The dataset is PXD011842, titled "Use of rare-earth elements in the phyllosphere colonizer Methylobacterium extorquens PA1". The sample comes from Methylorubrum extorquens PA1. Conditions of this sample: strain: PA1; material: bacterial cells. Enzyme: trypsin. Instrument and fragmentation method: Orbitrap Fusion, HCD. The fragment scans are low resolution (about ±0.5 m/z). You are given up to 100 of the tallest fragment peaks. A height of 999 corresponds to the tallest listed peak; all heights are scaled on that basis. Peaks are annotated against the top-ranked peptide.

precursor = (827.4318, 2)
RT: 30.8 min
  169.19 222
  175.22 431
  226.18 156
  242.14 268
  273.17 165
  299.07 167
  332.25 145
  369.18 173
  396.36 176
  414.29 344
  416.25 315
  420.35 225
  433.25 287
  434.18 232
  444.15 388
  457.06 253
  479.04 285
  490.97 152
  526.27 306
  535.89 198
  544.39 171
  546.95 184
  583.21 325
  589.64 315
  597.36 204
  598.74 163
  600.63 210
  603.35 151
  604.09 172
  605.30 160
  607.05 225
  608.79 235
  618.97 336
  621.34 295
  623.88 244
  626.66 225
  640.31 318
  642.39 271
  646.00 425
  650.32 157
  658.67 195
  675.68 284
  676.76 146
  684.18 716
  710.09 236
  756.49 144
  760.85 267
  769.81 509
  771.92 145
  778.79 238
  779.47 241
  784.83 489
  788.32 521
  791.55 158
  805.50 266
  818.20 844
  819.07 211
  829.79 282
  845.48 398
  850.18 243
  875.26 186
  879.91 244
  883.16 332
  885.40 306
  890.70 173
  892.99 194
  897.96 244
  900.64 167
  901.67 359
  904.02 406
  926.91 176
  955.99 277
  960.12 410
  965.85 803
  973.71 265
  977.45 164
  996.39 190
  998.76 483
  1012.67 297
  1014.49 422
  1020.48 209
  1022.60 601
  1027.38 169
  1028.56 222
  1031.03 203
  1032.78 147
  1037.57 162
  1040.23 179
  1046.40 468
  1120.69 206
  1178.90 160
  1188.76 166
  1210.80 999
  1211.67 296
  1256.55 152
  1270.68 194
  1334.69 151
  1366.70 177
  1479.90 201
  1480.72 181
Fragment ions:
175.22,y1
640.31,y6
1012.67,y10
1210.80,y12
444.15,b4
642.39,b6
1014.49,b10
1479.90,b15
996.39,b10-H2O
416.25,a4
684.18,y13(2+) or b14(2+)
1366.70,y13 or b14
818.20,prec-H2O(2+)
1211.67,y12 isotope
1480.72,b15 isotope
Best candidate: SAERPTGEVSPPSAIR (90%)
Modified residues: none
Matched intensity: 22%
Backbone bonds with an ion: 4 of 15
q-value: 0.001
Precursor neutral mass: 1652.849 Da
Residues whose order the peaks leave open: S1-R4, P5-T6, G7-S10, P11-I15